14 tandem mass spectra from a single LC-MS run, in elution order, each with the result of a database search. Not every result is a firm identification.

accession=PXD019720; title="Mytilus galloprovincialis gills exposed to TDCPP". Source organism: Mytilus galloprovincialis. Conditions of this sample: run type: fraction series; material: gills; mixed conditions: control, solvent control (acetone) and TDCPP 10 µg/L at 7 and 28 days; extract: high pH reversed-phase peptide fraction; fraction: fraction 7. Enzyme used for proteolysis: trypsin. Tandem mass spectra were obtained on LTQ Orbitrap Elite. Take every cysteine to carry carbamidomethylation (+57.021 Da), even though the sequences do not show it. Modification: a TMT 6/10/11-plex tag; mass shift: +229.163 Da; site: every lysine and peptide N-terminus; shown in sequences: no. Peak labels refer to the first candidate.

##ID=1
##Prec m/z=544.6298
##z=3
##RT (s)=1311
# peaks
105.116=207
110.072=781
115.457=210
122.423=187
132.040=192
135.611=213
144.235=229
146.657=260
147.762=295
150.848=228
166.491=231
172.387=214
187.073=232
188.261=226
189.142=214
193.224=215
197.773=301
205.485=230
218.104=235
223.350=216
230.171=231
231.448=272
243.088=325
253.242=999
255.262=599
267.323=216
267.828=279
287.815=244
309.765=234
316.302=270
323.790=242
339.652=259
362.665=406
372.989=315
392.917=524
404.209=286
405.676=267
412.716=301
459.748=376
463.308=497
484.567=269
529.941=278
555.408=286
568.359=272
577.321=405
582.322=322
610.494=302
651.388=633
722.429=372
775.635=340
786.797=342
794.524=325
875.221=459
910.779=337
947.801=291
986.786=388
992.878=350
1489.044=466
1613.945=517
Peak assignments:
y2 +SK	463.308
y4 +ST	651.388
y5 +A	722.429
b3 +SQH	582.322
H immonium	110.072
whole tag	230.171
Suggested sequence: SQHAQEASTSK (low, 55%)

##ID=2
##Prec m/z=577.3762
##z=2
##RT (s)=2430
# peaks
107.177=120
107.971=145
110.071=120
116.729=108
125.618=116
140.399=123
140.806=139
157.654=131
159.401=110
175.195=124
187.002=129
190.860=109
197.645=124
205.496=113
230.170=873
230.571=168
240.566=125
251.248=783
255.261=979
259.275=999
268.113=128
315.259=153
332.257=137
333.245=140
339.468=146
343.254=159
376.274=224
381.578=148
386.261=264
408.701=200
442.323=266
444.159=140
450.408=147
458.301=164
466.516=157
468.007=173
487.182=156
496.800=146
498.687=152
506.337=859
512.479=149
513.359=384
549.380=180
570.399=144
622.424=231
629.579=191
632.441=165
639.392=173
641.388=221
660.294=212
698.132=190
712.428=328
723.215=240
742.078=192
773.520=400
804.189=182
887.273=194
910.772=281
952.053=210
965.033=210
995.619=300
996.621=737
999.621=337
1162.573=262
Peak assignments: none made
Suggested sequence: no confident match

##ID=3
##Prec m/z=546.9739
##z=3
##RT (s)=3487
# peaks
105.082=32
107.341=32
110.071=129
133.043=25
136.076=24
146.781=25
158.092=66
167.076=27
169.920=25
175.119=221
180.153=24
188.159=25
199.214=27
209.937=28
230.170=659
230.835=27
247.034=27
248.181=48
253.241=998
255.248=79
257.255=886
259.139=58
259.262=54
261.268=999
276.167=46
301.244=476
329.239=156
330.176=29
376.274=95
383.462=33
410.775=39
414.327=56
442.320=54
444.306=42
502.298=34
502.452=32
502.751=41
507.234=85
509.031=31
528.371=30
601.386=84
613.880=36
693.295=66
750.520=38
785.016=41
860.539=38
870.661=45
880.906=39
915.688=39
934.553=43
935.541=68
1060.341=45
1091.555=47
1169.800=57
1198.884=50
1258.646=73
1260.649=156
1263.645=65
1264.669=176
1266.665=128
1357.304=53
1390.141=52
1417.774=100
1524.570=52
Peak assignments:
y1 +R	175.119
y2 +T	276.167
y4 +AC	507.234
y6 +GE	693.295
b1 +V	329.239
b2 +L	442.320
y1-NH3	158.092
y2-NH3	259.139
a1	301.244
a2	414.327
C(cam) immonium	133.043
whole tag	230.170
Suggested sequence: VLM(+15.99)KGEACTR (high, 85%)
PTMs: oxidation on M3
Error: -0.0 ppm
Bond coverage: 6 of 9
Source protein: Mitochondria-eating protein (MGAL_10B062351, A0A8B6E895)

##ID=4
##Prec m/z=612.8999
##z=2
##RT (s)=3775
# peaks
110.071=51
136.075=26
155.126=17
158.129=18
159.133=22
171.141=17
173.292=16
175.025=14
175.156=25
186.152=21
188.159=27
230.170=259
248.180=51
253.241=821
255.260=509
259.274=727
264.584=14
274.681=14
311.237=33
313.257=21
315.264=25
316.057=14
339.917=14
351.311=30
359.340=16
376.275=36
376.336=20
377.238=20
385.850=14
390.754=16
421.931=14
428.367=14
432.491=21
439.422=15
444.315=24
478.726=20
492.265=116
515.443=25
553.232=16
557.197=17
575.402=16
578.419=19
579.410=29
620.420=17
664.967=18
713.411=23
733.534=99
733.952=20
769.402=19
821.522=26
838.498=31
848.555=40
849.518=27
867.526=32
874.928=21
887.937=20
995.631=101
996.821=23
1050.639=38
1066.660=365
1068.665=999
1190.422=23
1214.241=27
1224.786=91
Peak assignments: none made
Suggested sequence: no confident match

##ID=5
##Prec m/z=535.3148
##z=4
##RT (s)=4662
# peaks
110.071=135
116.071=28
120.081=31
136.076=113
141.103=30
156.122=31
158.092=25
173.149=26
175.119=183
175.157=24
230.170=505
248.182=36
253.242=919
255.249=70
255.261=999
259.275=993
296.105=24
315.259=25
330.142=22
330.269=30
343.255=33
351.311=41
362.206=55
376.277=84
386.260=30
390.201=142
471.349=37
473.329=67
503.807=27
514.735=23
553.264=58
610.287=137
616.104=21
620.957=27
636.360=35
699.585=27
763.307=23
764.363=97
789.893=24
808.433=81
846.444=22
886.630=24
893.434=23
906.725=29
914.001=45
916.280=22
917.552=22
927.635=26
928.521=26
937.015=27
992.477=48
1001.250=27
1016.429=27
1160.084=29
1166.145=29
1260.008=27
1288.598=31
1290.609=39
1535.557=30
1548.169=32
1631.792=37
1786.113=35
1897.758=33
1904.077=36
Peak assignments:
y1 +R	175.119
b1 +C	390.201
b2 +Y	553.264
b3 +G	610.287
b5 +PG	764.363
b7 +LD	992.477
y1-NH3	158.092
y5-H2O^2	386.260
a1	362.206
Y immonium	136.076
whole tag	230.170
Suggested sequence: CYGPGLDKTKGVR (high, 90%)
PTMs: only the fixed ones
Error: +0.7 ppm
Bond coverage: 6 of 12
Source protein: Calponin-homology (CH) domain-containing protein (MGAL_10B092334B, A0A8B6CEG0)

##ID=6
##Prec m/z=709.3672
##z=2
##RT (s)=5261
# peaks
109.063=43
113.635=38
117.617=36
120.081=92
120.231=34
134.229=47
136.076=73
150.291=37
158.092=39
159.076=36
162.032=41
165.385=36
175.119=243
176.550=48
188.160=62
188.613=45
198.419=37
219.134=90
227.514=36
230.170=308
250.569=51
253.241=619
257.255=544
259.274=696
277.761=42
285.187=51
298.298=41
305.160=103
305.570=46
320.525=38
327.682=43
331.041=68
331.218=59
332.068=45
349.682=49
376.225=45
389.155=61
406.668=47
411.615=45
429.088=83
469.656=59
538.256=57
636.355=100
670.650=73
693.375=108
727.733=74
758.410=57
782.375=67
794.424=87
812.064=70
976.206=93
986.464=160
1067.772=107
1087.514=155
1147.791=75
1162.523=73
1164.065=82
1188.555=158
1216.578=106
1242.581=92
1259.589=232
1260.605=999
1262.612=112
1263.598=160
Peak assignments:
y1 +R	175.119
y7	782.375
y9 +GF	986.464
y10 +T	1087.514
b1 +T	331.218
b4 +TGF	636.355
b5 +G	693.375
b6 +T	794.424
y1-NH3	158.092
y2-NH3	305.160
F immonium	120.081
whole tag	230.170
Suggested sequence: TTGFGTTNSFR (high, 90%)
PTMs: only the fixed ones
Error: -0.1 ppm
Bond coverage: 6 of 10

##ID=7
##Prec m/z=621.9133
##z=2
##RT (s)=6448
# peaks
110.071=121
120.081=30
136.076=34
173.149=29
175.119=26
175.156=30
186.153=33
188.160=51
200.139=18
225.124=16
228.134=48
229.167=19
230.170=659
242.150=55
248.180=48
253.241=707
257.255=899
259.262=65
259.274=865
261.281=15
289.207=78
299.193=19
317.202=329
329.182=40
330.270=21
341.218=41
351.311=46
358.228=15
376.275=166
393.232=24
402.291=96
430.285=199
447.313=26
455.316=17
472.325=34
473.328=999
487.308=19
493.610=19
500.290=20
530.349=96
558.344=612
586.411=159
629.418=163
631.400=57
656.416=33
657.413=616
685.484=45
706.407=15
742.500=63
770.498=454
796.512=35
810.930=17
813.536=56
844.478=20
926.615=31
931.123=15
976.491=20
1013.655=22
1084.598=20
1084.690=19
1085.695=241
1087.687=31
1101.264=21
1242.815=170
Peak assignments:
y1 +K	376.275
y2 +P	473.328
y3 +I	586.411
y4 +V	685.484
y5 +Q	813.536
y6 +I	926.615
b1 +S	317.202
b2 +I	430.285
b3 +Q	558.344
b4 +V	657.413
b5 +I	770.498
y2-H2O	455.316
y5-NH3	796.512
a1	289.207
a2	402.291
a3	530.349
a4	629.418
a5	742.500
parent	1242.815
QV-CO internal	200.139
QV internal	228.134
IQ internal	242.150
IQV internal	341.218
whole tag	230.170
Suggested sequence: SIQVIPK (high, 90%)
PTMs: only the fixed ones
Error: +0.6 ppm
Bond coverage: 6 of 6
Source protein: Papilin (MGAL_10B083618, A0A8B6GNB5)

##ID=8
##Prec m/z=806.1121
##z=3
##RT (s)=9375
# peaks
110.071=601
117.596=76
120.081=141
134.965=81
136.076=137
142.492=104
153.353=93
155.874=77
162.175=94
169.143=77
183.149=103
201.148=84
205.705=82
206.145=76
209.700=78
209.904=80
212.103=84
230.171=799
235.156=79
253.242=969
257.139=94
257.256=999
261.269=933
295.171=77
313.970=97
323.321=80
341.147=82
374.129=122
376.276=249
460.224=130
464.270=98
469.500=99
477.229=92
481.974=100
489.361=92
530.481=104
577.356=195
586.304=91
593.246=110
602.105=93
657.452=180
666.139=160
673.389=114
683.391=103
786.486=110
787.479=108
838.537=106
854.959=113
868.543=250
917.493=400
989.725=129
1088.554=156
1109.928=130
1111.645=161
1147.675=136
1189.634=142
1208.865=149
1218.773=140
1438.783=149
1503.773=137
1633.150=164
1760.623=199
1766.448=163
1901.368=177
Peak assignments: none made
Suggested sequence: unknown

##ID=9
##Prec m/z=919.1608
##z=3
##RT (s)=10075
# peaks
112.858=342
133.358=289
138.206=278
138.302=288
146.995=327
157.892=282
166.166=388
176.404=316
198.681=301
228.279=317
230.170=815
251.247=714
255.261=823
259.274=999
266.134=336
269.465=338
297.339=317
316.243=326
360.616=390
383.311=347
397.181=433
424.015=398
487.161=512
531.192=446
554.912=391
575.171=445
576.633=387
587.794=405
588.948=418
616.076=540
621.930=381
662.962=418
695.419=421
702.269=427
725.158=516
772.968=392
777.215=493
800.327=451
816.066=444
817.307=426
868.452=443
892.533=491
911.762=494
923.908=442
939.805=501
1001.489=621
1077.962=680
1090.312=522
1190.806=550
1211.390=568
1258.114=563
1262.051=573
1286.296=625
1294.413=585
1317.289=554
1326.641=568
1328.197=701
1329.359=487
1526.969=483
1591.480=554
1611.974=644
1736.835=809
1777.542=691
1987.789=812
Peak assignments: none made
Suggested sequence: unassigned

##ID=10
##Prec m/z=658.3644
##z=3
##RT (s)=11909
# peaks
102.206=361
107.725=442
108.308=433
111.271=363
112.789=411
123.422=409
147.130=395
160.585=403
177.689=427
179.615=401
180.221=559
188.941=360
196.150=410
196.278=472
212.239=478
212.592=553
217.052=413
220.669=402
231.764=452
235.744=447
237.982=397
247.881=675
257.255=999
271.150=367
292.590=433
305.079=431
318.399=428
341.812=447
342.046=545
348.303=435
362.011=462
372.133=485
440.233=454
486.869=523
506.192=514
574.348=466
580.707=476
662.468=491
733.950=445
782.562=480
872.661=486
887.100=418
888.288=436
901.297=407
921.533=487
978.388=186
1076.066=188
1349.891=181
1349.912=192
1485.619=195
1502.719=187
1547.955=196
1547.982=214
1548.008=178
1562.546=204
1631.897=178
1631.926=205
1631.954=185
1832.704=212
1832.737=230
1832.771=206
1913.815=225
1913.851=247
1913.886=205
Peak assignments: none made
Suggested sequence: none found

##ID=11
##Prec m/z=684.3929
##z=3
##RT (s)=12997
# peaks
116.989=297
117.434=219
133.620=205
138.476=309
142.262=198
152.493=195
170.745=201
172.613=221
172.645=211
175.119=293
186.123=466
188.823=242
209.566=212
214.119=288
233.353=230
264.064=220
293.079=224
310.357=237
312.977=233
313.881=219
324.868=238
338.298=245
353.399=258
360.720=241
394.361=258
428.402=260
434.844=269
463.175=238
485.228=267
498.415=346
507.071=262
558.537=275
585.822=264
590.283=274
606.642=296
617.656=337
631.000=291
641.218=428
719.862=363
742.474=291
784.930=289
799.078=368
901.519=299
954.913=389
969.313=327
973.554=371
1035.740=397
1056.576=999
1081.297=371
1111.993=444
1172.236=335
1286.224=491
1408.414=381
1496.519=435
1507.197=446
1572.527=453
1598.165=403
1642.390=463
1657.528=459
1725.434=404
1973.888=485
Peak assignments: none made
Suggested sequence: no reliable match

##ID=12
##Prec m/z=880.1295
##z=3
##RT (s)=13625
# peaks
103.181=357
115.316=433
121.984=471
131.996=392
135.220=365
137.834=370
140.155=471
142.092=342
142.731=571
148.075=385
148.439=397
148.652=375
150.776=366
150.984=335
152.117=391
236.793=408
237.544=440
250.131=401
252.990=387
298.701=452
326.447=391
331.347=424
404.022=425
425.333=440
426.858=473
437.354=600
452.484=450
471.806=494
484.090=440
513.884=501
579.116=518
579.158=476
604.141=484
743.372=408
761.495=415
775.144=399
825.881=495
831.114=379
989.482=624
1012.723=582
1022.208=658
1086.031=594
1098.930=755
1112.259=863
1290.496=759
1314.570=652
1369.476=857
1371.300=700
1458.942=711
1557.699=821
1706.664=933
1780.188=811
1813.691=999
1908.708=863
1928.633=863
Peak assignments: none made
Suggested sequence: no peptide assigned

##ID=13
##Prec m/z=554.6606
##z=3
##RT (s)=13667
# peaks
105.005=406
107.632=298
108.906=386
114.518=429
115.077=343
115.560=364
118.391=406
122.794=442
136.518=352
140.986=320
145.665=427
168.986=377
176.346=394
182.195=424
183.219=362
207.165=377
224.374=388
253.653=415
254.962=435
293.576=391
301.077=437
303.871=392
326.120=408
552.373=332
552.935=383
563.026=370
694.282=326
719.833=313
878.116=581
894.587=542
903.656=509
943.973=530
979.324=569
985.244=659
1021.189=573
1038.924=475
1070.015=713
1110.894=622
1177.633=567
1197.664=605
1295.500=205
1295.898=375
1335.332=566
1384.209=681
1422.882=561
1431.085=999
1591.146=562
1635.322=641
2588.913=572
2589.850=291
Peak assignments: none made
Suggested sequence: unassigned

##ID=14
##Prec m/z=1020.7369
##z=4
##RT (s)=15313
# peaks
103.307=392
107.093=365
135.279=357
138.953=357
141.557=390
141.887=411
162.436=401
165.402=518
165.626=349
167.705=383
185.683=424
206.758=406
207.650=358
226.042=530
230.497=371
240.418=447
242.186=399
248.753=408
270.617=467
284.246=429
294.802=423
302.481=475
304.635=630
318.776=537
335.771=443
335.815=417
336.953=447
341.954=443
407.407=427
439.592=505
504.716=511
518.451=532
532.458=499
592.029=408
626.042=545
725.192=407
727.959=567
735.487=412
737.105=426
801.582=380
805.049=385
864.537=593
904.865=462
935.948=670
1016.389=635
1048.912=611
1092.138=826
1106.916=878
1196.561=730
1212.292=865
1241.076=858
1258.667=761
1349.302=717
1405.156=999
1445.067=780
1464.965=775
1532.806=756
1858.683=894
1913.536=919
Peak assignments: none made
Suggested sequence: unidentified